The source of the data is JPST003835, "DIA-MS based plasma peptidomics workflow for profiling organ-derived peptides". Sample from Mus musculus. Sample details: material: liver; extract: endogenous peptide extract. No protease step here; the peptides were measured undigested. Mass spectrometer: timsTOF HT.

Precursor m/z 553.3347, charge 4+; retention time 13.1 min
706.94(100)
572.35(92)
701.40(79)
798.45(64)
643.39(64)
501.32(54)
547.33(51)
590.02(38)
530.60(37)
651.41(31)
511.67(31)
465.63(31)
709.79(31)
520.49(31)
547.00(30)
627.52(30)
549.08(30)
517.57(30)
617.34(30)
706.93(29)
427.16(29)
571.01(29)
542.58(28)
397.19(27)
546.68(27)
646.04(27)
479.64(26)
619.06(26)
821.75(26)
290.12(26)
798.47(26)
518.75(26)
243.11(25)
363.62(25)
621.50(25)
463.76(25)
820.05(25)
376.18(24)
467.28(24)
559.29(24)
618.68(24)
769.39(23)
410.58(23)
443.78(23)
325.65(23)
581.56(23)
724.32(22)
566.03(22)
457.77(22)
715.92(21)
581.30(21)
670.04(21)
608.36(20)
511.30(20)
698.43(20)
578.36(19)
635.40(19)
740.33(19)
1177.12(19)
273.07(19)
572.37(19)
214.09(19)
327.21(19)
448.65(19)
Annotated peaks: y(5) = 501.32, b(14)^3 = 547.00, b(14)^3 M+1 = 547.33, p-NH3^4 = 549.08, y(6) = 572.35, b(12)-NH3^2 = 698.43, y(7) = 701.40, b(12)^2 = 706.94, y(8) = 798.45
First choice: [+42.0106]-SKLSRATRTLKKPEAGGVIR
Confidence: tentative, 60%
Could also be: something else (tentative, 40%)
Neutral mass: 2209.310 Da